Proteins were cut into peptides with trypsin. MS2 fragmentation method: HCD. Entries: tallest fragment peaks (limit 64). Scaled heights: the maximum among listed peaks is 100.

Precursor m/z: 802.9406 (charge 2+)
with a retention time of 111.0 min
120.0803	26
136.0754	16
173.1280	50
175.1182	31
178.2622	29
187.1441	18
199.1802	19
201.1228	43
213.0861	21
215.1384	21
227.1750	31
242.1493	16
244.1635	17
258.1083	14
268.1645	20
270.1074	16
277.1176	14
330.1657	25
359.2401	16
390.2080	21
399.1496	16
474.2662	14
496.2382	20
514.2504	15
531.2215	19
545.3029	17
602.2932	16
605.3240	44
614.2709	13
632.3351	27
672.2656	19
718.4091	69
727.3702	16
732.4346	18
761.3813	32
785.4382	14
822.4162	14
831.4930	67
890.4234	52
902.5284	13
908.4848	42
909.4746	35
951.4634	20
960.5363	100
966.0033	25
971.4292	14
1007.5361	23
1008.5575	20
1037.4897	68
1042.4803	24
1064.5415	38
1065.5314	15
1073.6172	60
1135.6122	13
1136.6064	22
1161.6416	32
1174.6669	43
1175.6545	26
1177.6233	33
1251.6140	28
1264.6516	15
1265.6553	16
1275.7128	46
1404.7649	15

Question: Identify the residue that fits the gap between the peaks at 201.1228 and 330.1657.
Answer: Peak-to-peak difference 129.0429; matches glutamate (E), residue mass 129.0426.

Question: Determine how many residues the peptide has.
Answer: 14 residues.

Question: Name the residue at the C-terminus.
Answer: Arginine, i.e. R.

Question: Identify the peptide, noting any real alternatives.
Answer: SLETTLEIISEITR 99%

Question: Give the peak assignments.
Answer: a2 = 173.1280, y1 = 175.1182, b2 = 201.1228, b3 = 330.1657, b5-H2O = 514.2504, y5 = 605.3240, y6 = 718.4091, y7 = 831.4930, y8 = 960.5363, y9 = 1073.6172, y10 = 1174.6669, y11 = 1275.7128, y12 = 1404.7649

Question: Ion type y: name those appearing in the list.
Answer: y1, y5, y6, y7, y8, y9, y10, y11 and y12.